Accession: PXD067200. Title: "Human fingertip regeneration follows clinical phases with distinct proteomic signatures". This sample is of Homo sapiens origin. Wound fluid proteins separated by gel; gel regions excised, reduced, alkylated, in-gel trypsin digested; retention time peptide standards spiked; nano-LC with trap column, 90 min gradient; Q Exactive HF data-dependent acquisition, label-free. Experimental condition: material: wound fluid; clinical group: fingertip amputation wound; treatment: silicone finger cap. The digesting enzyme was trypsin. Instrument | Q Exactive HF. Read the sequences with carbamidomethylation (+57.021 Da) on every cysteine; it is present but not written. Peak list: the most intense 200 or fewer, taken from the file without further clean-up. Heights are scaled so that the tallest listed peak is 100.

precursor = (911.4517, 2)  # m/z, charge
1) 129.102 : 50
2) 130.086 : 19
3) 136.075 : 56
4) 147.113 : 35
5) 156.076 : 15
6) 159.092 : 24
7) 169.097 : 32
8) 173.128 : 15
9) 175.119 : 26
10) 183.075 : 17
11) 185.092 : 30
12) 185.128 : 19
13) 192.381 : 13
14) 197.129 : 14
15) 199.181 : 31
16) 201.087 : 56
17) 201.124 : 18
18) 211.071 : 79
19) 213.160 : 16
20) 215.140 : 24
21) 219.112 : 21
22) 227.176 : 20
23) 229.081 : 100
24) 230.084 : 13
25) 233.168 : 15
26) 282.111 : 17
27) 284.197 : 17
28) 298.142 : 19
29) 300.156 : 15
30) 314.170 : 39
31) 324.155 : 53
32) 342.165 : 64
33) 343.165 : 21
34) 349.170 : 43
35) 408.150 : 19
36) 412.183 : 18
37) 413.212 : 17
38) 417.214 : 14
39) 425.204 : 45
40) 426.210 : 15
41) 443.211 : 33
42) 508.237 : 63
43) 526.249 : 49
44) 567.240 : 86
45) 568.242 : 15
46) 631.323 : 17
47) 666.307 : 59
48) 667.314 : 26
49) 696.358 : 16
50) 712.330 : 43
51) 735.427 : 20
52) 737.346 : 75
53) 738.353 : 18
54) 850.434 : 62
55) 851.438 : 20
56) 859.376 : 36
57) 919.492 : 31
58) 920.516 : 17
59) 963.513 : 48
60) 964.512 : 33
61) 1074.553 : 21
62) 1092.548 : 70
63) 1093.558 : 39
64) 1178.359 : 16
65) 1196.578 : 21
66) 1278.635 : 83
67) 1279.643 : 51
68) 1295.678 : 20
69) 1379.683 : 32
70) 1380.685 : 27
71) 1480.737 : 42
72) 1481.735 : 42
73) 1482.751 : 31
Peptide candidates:
#1 (+26)-DSITTWEILAVSMSDK	90%
Monoisotopic mass: 1820.8866 Da; Precursor error: +1.2 ppm; Explained intensity: 75%; Bond coverage: 12 of 15; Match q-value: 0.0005; Precursor neutral mass: 1820.889 Da; Stretches of unproven order: D1-S2, S12-M13, S14-D15
Labelled peaks:
147.113	y(1)
349.170	y(3)
567.240	y(5)
666.307	y(6)
737.346	y(7)
850.434	y(8)
963.513	y(9)
1092.548	y(10)
1278.635	y(11)
1379.683	y(12)
1480.737	y(13)
229.081	b(2)
342.165	b(3)
443.211	b(4)
859.376	b(7)
129.102	y(1)-H2O
130.086	y(1)-NH3
1074.553	y(10)-H2O
211.071	b(2)-H2O
324.155	b(3)-H2O
425.204	b(4)-H2O
526.249	b(5)-H2O
712.330	b(6)-H2O
201.087	a(2)
314.170	a(3)
173.128	int(SI-CO)
185.128	int(LA)
197.129	int(IT-H2O)
199.181	int(IL-CO)
201.124	int(SI)
215.140	int(IT)
227.176	int(IL)
284.197	int(LAV)
159.092	immonium W
230.084	b(2) isotope
343.165	b(3) isotope
426.210	b(4)-H2O isotope
568.242	y(5) isotope
667.314	y(6) isotope
738.353	y(7) isotope
851.438	y(8) isotope
964.512	y(9) isotope
1093.558	y(10) isotope
1279.643	y(11) isotope
1380.685	y(12) isotope
1481.735	y(13) isotope